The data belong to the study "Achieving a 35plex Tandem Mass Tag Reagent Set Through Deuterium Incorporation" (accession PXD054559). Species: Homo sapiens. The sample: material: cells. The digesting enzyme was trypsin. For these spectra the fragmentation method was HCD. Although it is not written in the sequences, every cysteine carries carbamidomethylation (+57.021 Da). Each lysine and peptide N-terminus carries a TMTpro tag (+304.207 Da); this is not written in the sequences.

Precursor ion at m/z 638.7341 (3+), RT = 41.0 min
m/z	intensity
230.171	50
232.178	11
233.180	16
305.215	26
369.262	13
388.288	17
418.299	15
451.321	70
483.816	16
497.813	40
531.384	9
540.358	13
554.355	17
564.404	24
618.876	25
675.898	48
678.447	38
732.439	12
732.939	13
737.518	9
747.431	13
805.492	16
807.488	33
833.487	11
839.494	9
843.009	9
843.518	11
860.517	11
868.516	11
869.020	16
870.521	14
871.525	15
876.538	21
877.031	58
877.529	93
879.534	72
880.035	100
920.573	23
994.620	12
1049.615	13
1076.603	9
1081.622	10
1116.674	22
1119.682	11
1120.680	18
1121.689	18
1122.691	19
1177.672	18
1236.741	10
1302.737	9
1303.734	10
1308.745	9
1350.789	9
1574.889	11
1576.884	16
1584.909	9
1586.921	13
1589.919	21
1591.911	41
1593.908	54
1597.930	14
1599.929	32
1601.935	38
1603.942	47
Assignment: KQELENLK
Confidence in the match: 0.75
Alternative assignments: KQEIENLK, 0.25
Mass alone cannot separate the I and L versions.
Measured neutral mass: 1913.180 Da
Explained peaks under the best match: 305.22 tag ion, 369.26 b1 2+, 451.32 y1, 497.81 b3 2+, 554.36 b4 2+, 564.40 y2, 618.88 b5 2+, 675.90 b6 2+, 678.45 y3, 732.44 b7 2+, 732.94 b7 2+ isotope, 737.52 b1, 807.49 y4, 920.57 y5, 994.62 b3, 1049.62 y6, 1177.67 y7, 1236.74 b5, 1350.79 b6